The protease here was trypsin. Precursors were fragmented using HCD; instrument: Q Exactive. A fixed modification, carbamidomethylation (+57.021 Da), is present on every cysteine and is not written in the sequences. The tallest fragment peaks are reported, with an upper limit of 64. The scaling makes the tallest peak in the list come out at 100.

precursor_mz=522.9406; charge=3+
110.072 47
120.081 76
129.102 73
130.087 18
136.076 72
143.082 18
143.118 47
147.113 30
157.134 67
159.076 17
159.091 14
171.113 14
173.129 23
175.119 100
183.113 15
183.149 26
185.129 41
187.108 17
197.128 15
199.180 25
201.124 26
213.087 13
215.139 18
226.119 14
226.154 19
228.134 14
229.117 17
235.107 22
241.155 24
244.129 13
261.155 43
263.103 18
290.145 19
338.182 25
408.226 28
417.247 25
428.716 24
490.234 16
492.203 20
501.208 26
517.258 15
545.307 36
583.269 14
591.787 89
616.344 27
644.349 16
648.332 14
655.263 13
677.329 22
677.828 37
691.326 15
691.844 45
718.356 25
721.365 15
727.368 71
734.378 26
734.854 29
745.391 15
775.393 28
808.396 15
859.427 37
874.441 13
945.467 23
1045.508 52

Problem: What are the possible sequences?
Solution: LATVHWNEAQLER - high

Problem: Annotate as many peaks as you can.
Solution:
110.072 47 H immonium
120.081 76 unassigned
129.102 73 unassigned
130.087 18 unassigned
136.076 72 unassigned
143.082 18 unassigned
143.118 47 unassigned
147.113 30 unassigned
157.134 67 a2
159.076 17 unassigned
159.091 14 W immonium
171.113 14 unassigned
173.129 23 unassigned
175.119 100 y1
183.113 15 unassigned
183.149 26 unassigned
185.129 41 b2
187.108 17 unassigned
197.128 15 unassigned
199.180 25 unassigned
201.124 26 unassigned
213.087 13 unassigned
215.139 18 unassigned
226.119 14 unassigned
226.154 19 unassigned
228.134 14 unassigned
229.117 17 unassigned
235.107 22 unassigned
241.155 24 unassigned
244.129 13 unassigned
261.155 43 unassigned
263.103 18 unassigned
290.145 19 unassigned
338.182 25 TVH internal
408.226 28 unassigned
417.247 25 y3
428.716 24 unassigned
490.234 16 unassigned
492.203 20 unassigned
501.208 26 WNEA internal
517.258 15 precursor-NH3^3
545.307 36 y4
583.269 14 y9-NH3^2
591.787 89 y9^2
616.344 27 y5
644.349 16 unassigned
648.332 14 unassigned
655.263 13 unassigned
677.329 22 unassigned
677.828 37 unassigned
691.326 15 unassigned
691.844 45 y11^2
718.356 25 y12-H2O^2
721.365 15 unassigned
727.368 71 y12^2
734.378 26 unassigned
734.854 29 unassigned
745.391 15 y6
775.393 28 unassigned
808.396 15 unassigned
859.427 37 y7
874.441 13 unassigned
945.467 23 unassigned
1045.508 52 y8

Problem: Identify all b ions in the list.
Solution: b2.

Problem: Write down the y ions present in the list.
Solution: y1, y3, y4, y5, y6, y7, y8, y9, y11 and y12.

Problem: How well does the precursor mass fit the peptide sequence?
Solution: The theoretical value, m/z 522.9390, yields a relative error of +3.1 ppm.

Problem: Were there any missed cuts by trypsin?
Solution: Missed sites: 0.